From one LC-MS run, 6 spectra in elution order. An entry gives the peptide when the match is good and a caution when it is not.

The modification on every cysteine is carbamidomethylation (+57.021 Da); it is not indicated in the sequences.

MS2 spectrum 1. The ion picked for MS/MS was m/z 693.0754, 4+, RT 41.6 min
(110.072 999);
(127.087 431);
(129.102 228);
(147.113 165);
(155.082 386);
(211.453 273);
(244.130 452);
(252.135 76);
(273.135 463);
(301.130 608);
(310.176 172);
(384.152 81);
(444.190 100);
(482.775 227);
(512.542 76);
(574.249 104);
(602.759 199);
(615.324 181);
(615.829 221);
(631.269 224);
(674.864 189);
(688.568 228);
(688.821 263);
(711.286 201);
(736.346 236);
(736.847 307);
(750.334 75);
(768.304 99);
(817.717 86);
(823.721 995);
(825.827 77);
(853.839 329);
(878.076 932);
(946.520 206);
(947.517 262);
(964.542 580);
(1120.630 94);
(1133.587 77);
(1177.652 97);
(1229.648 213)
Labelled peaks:
m/z 147.113: y(1)
m/z 964.542: y(9)
m/z 482.775: y(9)^2
m/z 1120.630: y(11)
m/z 1177.652: y(12)
m/z 674.864: y(15)^2
m/z 823.721: y(29)^3
m/z 878.076: y(30)^3
m/z 301.130: b(2)
m/z 574.249: b(13)^2
m/z 602.759: b(14)^2
m/z 631.269: b(15)^2
m/z 711.286: b(16)^2
m/z 768.304: b(18)^2
m/z 512.542: b(18)^3
m/z 853.839: b(21)^2
m/z 750.334: b(26)^3
m/z 129.102: y(1)-H2O
m/z 947.517: y(9)-NH3
m/z 273.135: a(2)
m/z 688.568: precursor-H2O^4
m/z 688.821: precursor-NH3^4
m/z 244.130: int(GVS)
m/z 110.072: H immonium
Candidate: HYSSSRSGGGGGGGGCGGGGGVSSLRISSSK (probable)

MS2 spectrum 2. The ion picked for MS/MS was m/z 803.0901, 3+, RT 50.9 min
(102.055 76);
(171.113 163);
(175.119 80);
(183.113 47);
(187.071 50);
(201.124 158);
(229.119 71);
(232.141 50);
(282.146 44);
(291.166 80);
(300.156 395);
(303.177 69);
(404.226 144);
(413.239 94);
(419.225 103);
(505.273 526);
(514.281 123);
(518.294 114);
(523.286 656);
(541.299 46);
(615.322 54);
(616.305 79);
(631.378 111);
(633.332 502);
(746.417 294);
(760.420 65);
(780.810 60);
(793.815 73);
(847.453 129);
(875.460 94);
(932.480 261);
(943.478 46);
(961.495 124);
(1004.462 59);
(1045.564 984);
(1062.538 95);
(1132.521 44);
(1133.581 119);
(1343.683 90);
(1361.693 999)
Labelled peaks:
m/z 175.119: y(1)
m/z 232.141: y(2)
m/z 303.177: y(3)
m/z 404.226: y(4)
m/z 505.273: y(5)
m/z 633.332: y(6)
m/z 746.417: y(7)
m/z 875.460: y(8)
m/z 932.480: y(9)
m/z 1045.564: y(10)
m/z 523.286: y(10)^2
m/z 615.322: y(6)-H2O
m/z 616.305: y(6)-NH3
m/z 514.281: y(10)-H2O^2
m/z 943.478: b(17)-NH3^2
m/z 102.055: a(1)
m/z 171.113: int(LG)
m/z 187.071: int(GE)
m/z 282.146: int(LGE-H2O)
m/z 300.156: int(LGE)
m/z 413.239: int(LGEL)
Candidate: (+42.01)-SKAEAEALYQTKLGELQTTAGR (probable)

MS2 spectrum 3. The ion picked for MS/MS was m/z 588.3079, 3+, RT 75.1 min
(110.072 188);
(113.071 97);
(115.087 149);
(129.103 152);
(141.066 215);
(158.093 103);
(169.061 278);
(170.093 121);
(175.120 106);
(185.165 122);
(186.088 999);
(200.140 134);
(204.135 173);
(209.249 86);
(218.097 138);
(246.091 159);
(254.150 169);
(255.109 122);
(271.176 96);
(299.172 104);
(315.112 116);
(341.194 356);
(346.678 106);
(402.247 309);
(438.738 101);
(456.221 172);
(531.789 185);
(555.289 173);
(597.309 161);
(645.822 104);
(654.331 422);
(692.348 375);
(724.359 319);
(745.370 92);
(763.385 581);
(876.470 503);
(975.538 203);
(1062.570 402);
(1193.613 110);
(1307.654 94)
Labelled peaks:
m/z 204.135: y(2)
m/z 341.194: y(3)
m/z 456.221: y(4)
m/z 555.289: y(5)
m/z 692.348: y(6)
m/z 346.678: y(6)^2
m/z 763.385: y(7)
m/z 876.470: y(8)
m/z 438.738: y(8)^2
m/z 975.538: y(9)
m/z 1062.570: y(10)
m/z 531.789: y(10)^2
m/z 1193.613: y(11)
m/z 597.309: y(11)^2
m/z 1307.654: y(12)
m/z 654.331: y(12)^2
m/z 186.088: b(2)
m/z 299.172: b(3)
m/z 129.103: y(1)-H2O
m/z 745.370: y(7)-H2O
m/z 645.822: y(12)-NH3^2
m/z 724.359: y(13)-NH3^2
m/z 169.061: b(2)-NH3
m/z 158.093: a(2)
m/z 271.176: a(3)
m/z 218.097: int(NM-CO)
m/z 246.091: int(NM)
m/z 110.072: H immonium
Candidate: ANIR(+0.98)NMSVIAHVDHGK (secure)

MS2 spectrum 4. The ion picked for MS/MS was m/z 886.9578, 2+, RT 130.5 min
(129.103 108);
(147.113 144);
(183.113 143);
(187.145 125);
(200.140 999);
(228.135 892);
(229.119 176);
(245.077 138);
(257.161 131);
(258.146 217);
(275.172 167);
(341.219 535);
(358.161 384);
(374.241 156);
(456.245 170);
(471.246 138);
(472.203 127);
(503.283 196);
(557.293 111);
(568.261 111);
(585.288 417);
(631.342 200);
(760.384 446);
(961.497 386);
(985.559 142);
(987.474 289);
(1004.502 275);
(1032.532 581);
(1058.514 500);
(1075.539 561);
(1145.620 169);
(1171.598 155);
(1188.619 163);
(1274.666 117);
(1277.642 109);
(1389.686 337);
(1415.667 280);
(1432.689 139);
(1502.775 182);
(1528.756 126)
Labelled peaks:
m/z 147.113: y(1)
m/z 275.172: y(2)
m/z 374.241: y(3)
m/z 503.283: y(4)
m/z 631.342: y(5)
m/z 760.384: y(6)
m/z 1004.502: y(8)
m/z 1075.539: y(9)
m/z 1188.619: y(10)
m/z 1432.689: y(12)
m/z 228.135: b(2)
m/z 341.219: b(3)
m/z 456.245: b(4)
m/z 585.288: b(5)
m/z 129.103: y(1)-H2O
m/z 257.161: y(2)-H2O
m/z 258.146: y(2)-NH3
m/z 987.474: y(8)-NH3
m/z 1058.514: y(9)-NH3
m/z 1171.598: y(10)-NH3
m/z 1415.667: y(12)-NH3
m/z 1528.756: y(13)-NH3
m/z 568.261: b(5)-NH3
m/z 200.140: a(2)
m/z 557.293: a(5)
m/z 229.119: int(LD)
m/z 245.077: int(DE)
m/z 358.161: int(LDE)
m/z 471.246: int(LLDE)
Candidate: NLLDEIASR(+0.98)EQEVQK (uncertain); alternatively NLLDEIASREQ(+0.98)EVQK (uncertain)
Localization is not certain.

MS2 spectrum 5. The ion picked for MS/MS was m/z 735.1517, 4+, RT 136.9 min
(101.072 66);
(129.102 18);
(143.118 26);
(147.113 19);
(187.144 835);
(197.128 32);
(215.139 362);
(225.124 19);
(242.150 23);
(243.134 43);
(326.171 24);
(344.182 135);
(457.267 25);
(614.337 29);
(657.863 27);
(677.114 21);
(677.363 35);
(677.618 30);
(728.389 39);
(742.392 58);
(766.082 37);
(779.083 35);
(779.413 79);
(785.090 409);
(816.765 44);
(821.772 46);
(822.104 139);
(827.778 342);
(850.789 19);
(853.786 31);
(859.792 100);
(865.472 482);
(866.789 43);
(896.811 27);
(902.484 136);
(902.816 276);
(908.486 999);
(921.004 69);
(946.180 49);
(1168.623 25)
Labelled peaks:
m/z 147.113: y(1)
m/z 657.863: y(10)^2
m/z 921.004: y(14)^2
m/z 614.337: y(14)^3
m/z 728.389: y(17)^3
m/z 766.082: y(18)^3
m/z 785.090: y(19)^3
m/z 827.778: y(20)^3
m/z 865.472: y(21)^3
m/z 908.486: y(22)^3
m/z 946.180: y(23)^3
m/z 215.139: b(2)
m/z 344.182: b(3)
m/z 457.267: b(4)
m/z 129.102: y(1)-H2O
m/z 1168.623: y(19)-NH3^2
m/z 197.128: b(2)-H2O
m/z 326.171: b(3)-H2O
m/z 187.144: a(2)
m/z 225.124: int(LE-H2O)
m/z 242.150: int(LQ)
m/z 243.134: int(LE)
m/z 101.072: Q immonium
Candidate: TLELQGLINDLQRERENLRQEIEK (probable)

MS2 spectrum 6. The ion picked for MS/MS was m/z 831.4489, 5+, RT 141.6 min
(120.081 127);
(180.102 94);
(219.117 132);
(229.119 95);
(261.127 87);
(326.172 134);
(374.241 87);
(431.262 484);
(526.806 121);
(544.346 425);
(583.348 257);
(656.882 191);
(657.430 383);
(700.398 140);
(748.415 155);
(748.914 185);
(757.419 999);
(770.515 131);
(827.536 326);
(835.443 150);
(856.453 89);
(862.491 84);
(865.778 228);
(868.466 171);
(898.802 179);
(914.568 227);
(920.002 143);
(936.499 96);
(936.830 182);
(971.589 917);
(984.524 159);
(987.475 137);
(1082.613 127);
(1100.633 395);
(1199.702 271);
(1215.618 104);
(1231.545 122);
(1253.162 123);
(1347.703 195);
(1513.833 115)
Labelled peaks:
m/z 374.241: y(3)
m/z 431.262: y(4)
m/z 544.346: y(5)
m/z 657.430: y(6)
m/z 770.515: y(7)
m/z 827.536: y(8)
m/z 914.568: y(9)
m/z 971.589: y(10)
m/z 1100.633: y(11)
m/z 1199.702: y(12)
m/z 1215.618: y(22)^2
m/z 526.806: b(9)^2
m/z 583.348: b(10)^2
m/z 656.882: b(11)^2
m/z 700.398: b(12)^2
m/z 1513.833: b(13)
m/z 757.419: b(13)^2
m/z 862.491: b(15)^2
m/z 920.002: b(16)^2
m/z 984.524: b(17)^2
m/z 865.778: b(22)^3
m/z 1347.703: b(23)^2
m/z 898.802: b(23)^3
m/z 936.499: b(24)^3
m/z 1082.613: y(11)-H2O
m/z 120.081: b(2)-NH3^2
m/z 748.415: b(13)-H2O^2
m/z 748.914: b(13)-NH3^2
m/z 229.119: int(LD)
m/z 261.127: int(LM(+15.99))
m/z 326.172: int(PLD)
m/z 936.830: b(24)^3 M+1
Candidate: VRKPVNVQMLFSNPLDEPVRDCVLM(+15.99)VEGSGLLLGNLK (secure)

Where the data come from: The sample derives from Homo sapiens. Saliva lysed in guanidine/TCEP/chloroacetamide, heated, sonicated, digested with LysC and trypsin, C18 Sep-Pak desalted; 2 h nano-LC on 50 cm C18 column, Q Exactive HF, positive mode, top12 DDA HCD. Sample conditions: material: stimulated saliva; extract: LysC and trypsin digest; method: nano-LC C18 reversed phase, Q Exactive HF, top12 DDA HCD. Cleavage enzyme: trypsin. Fragmentation was done with HCD.